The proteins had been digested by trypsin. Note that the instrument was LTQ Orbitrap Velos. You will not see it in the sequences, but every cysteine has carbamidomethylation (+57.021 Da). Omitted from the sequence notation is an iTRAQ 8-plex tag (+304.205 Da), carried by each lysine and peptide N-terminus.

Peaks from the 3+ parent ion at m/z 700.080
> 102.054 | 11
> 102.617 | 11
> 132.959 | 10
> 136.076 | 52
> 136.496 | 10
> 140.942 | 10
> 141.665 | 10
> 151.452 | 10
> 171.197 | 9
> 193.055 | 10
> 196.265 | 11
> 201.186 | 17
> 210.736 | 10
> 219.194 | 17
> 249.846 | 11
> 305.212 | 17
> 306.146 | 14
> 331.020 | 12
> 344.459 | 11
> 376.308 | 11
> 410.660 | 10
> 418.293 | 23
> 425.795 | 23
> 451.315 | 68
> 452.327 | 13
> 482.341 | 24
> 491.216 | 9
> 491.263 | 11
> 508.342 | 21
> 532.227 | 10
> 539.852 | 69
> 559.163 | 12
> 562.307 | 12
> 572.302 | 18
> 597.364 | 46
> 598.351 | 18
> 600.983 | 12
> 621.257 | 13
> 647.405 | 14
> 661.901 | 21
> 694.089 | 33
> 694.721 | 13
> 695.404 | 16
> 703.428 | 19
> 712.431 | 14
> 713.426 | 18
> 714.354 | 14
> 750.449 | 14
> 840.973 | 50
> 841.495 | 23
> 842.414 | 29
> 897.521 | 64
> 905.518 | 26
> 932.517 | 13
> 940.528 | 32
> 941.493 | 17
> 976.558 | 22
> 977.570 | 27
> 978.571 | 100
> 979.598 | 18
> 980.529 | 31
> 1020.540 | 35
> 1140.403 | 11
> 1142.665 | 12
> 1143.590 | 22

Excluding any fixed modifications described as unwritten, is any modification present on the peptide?
Modifications to report: none.

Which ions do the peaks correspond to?
y7 905.518
y8 1020.540
y11^2 840.973
b1 418.293
b2^2 425.795
b3^2 482.341
b4^2 539.852
b5^2 597.364
b6^2 661.901
precursor-18^3 694.089
immonium E 102.054
tag ion 305.212

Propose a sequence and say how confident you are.
IKIDDEELVLFR [0.85]; alternatively none of these [0.15]

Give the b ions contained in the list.
b1, b2, b3, b4, b5 and b6.

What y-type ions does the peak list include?
y7, y8 and y11.